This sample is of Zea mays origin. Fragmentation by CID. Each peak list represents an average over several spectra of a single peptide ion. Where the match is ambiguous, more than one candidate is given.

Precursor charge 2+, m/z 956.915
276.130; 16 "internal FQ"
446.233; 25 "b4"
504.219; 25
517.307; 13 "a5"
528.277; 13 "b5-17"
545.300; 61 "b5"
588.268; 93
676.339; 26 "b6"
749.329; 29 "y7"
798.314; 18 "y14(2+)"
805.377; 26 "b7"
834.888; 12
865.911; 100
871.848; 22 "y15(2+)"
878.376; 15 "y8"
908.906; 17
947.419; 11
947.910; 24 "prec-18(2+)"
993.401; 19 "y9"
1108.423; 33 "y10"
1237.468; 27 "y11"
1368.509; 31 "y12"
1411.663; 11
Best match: GLFQVMEDDESDDSVAR
How sure: 99%
Modified residues: none
Formula: C78H121N21O33S